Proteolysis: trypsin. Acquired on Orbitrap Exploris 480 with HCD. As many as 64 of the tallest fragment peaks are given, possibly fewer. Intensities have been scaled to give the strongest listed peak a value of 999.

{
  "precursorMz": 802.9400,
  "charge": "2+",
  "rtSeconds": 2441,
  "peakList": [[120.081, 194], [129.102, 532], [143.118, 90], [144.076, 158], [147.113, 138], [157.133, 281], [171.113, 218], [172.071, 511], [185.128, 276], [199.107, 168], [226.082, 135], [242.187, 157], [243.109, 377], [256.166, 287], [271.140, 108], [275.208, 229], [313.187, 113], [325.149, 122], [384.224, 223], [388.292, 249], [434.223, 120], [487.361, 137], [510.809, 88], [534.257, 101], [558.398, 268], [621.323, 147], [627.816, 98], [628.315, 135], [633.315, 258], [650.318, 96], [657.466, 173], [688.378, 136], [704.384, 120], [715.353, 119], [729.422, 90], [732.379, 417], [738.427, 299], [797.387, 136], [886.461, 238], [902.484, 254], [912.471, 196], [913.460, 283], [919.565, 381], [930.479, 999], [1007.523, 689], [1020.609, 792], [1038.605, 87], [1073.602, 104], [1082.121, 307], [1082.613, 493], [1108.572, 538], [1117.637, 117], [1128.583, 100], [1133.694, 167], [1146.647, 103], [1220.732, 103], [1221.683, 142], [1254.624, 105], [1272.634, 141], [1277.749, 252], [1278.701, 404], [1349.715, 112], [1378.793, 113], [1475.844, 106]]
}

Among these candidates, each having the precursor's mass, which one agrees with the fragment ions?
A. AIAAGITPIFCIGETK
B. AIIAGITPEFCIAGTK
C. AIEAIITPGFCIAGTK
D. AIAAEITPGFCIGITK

Answer A: AIAAGITPIFCIGETK.

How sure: 98%
Marked peaks: 120.08 immonium F; 129.10 y1-H2O; 147.11 y1; 157.13 a2; 185.13 b2; 256.17 b3; 313.19 internal IAAG; 384.22 b5; 434.22 y4; 650.32 y6; 797.39 y7; 1007.52 y9; 1108.57 y10; 1349.72 y13